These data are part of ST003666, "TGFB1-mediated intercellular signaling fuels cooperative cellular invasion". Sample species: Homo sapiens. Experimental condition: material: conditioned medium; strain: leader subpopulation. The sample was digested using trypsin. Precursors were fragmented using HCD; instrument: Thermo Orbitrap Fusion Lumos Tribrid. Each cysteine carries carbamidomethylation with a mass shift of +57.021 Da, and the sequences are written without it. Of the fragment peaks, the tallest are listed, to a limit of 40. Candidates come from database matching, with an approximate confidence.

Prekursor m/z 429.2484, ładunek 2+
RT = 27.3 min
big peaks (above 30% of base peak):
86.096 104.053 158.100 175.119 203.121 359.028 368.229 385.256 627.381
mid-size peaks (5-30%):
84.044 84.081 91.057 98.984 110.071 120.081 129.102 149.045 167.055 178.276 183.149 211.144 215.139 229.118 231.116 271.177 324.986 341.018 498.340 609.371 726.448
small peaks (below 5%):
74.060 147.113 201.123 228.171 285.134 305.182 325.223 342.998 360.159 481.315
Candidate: MVELPLR
Match confidence: very strong
Formula: C38H68N10O10S; Calculated mass: 856.4841 Da; Matched intensity: 64%; Cleavages seen: 5 of 6; Taxon: Homo sapiens; Observed mass: 856.482 Da; Cleavage: one end was not made by the enzyme; Order not fixed by the main ion series: P5-L6
Explained peaks: y1 (175.12); y3 (385.26); y4 (498.34); y5 (627.38); y6 (726.45); b2 (231.12); b3 (360.16); y2-NH3 (271.18); y3-NH3 (368.23); y4-NH3 (481.32); y5-H2O (609.37); a2 (203.12); int. LP-CO (183.15); int. VE-CO (201.12); int. LP (211.14); int. VE (229.12); imm. E-H2O (84.04); imm. L/I (86.10); imm. M (104.05)